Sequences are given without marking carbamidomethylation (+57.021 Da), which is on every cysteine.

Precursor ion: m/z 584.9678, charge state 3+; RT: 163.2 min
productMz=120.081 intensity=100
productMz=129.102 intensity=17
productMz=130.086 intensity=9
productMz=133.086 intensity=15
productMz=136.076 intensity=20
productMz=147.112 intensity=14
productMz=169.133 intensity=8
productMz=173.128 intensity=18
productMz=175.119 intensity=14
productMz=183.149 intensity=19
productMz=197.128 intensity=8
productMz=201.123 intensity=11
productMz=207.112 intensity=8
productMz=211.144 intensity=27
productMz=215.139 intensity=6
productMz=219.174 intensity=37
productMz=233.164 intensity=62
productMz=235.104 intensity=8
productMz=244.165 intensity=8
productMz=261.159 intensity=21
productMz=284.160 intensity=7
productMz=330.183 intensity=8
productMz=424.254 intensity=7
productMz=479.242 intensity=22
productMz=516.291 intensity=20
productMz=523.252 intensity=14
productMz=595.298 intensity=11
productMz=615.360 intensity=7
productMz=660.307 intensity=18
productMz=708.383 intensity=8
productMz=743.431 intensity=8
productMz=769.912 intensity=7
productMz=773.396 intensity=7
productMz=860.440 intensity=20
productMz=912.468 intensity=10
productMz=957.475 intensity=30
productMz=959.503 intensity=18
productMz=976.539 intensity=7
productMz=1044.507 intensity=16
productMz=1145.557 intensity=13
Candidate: FLFSLTSPSIHFNDK (secure)
Molecular formula: C83H121N19O23; Error: -3.8 ppm; Source protein: Zinc finger homeobox protein 4 (ZFHX4, Q86UP3); Precursor neutral mass: 1751.882 Da; Order not fixed by the main ion series: F1-L2, F3-L5, P8-S9, F12-D14
Annotated peaks: [(120.08, "imm. F"), (129.10, "y1-H2O"), (130.09, "y1-NH3"), (147.11, "y1"), (173.13, "int(SL-CO)"), (197.13, "int(LT-H2O)"), (201.12, "int(SL)"), (215.14, "int(LT)"), (233.16, "a2"), (261.16, "b2"), (479.24, "y8 2+"), (523.25, "y4"), (660.31, "y5"), (773.40, "y6"), (957.48, "y8"), (1044.51, "y9"), (1145.56, "y10")]

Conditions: Sampled organism(s): Homo sapiens. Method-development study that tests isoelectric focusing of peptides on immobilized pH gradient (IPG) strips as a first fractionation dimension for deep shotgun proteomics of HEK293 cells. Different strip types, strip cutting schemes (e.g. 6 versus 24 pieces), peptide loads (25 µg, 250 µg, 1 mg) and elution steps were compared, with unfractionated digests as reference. The sample: run type: fraction series; strain: HEK293; material: cells; dose: 250 µg peptide; fraction: 06. The proteins had been digested by trypsin. Fragmentation was carried out by HCD.